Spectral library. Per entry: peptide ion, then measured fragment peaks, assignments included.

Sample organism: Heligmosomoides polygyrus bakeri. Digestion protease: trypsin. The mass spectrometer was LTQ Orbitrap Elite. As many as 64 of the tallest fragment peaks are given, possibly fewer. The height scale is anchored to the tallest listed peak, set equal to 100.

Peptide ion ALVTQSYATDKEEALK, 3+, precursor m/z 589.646
[119.081, 6]
[130.084, 5]
[136.075, 3] imm(Y)
[147.113, 15] y1
[157.133, 100] a2
[173.117, 13]
[183.115, 3]
[185.130, 86] b2
[201.114, 14]
[203.103, 2]
[213.138, 6]
[216.098, 3] int. QS
[223.108, 2]
[230.114, 19] int. TQ
[233.096, 8]
[239.172, 4]
[243.108, 2]
[249.124, 3]
[251.100, 3]
[277.120, 2]
[284.196, 9] b3
[299.135, 3] int. TQS-H2O
[311.171, 7]
[317.146, 6] int. TQS
[331.229, 5]
[344.128, 5]
[362.138, 2]
[369.161, 2]
[385.243, 3] b4
[415.174, 7]
[460.275, 3] y4
[462.193, 2]
[467.249, 2] y8++
[502.768, 3] y9++
[522.267, 6]
[559.964, 5]
[563.289, 11]
[584.298, 8] y10++
[592.291, 24]
[627.816, 26] y11++
[634.326, 11]
[683.335, 25] y12-NH3++
[691.846, 28] y12++
[702.836, 2]
[715.847, 5]
[717.419, 5] y6
[724.853, 3]
[733.364, 11] y13-H2O++
[736.402, 2]
[742.370, 94] y13++
[747.414, 8]
[782.898, 12] y14-H2O++
[791.904, 69] y14++
[806.392, 5]
[818.448, 5]
[832.445, 4] y7
[848.455, 3] y15++
[858.422, 2]
[919.496, 7]
[933.492, 10] y8
[1004.529, 16] y9
[1167.592, 9] y10
[1254.624, 20] y11
[1382.679, 2] y12
Chance of being right: 0.99

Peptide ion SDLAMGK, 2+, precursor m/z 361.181
[102.050, 2]
[104.052, 6] imm(M)
[110.071, 13]
[116.072, 7]
[120.080, 23]
[127.072, 8]
[129.098, 40]
[130.078, 18]
[136.075, 21]
[147.111, 31] y1
[157.073, 63]
[160.042, 8]
[175.081, 71]
[185.113, 16]
[186.124, 9] y2-H2O
[191.100, 3]
[201.123, 7] int. DL-CO
[203.067, 58] b2
[204.134, 72] y2
[211.144, 2]
[212.618, 2]
[221.128, 3]
[229.118, 5] int. DL
[233.139, 5]
[239.606, 3]
[242.125, 6]
[245.105, 6]
[248.615, 11]
[251.068, 5]
[256.154, 2]
[260.150, 10] y5++
[263.147, 12]
[270.145, 10]
[273.146, 3]
[290.004, 6]
[294.181, 9]
[300.155, 10] int. DLA
[304.680, 12]
[307.631, 5]
[312.179, 9]
[315.056, 55]
[316.143, 39]
[329.194, 5]
[335.175, 74] y3
[341.182, 6]
[343.173, 13]
[344.655, 4]
[365.218, 4]
[371.175, 5]
[380.177, 5]
[387.188, 3] b4
[406.212, 100] y4
[422.240, 16]
[444.222, 4]
[473.274, 4]
[496.215, 7]
[511.298, 16]
[519.297, 93] y5
[537.279, 12]
[616.315, 7] y6-H2O
[634.324, 36] y6
Chance of being right: 0.99